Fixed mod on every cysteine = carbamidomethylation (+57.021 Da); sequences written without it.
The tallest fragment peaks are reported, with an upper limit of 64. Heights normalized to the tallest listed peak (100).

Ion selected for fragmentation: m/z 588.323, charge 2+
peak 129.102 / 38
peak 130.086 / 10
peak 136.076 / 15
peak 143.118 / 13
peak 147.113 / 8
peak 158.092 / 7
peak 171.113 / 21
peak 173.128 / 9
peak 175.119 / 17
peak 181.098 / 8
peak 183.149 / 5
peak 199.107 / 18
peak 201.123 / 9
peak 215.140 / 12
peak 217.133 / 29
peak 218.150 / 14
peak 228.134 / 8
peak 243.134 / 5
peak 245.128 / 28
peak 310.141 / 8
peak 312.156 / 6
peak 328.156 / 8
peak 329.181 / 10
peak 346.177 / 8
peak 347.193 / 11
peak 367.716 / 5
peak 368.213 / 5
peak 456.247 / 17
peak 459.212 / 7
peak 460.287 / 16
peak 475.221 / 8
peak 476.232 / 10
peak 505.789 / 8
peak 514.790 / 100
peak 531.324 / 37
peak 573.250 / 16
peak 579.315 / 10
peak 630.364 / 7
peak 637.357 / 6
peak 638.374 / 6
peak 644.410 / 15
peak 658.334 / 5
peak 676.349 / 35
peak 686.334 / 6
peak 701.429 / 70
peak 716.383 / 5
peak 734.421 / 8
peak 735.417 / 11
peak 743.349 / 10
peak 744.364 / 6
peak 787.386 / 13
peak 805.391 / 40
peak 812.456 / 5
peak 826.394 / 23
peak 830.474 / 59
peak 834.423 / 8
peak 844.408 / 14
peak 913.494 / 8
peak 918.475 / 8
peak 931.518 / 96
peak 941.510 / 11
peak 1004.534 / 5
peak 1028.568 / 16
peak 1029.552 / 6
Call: FPTEGLASVVR
Estimated probability: 99%
Mods: none
Calculated monoisotopic mass: 1174.6346 Da
Intensity explained: 56%
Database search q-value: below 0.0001
Neutral mass: 1174.631 Da
Explained peaks:
mz,ion
143.118,int. GL-CO
158.092,y(1)-NH3+
171.113,int. GL
175.119,y(1)+
181.098,int. PT-H2O
199.107,int. PT
217.133,a(2)+
245.128,b(2)+
329.181,int. GLAS
346.177,b(3)+
460.287,y(4)+
475.221,b(4)+
505.789,y(10)-H2O++
514.790,y(10)++
531.324,y(5)+
579.315,prec-H2O++
644.410,y(6)+
701.429,y(7)+
812.456,y(8)-H2O+
830.474,y(8)+
931.518,y(9)+
1028.568,y(10)+
Likely also present: KVDDDLGTIESLEEAK/3 at m/z 587.96, with y(1)+ 147.113, y(2)+ 218.150, y(3)+ 347.193, y(4)+ 476.232, b(5)+ 573.250, y(6)+ 676.349, b(6)+ 686.334, y(7)+ 805.391, b(8)+ 844.408, y(8)+ 918.475

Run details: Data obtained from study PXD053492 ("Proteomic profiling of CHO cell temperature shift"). Species of origin: Cricetulus griseus. The sample: strain: CHO-K1 (monoclonal antibody producing); material: cells; medium: SFM-II; treatment: 37 °C (no shift). The enzyme used for digestion was trypsin. Which instrument and fragmentation? Orbitrap Eclipse and HCD.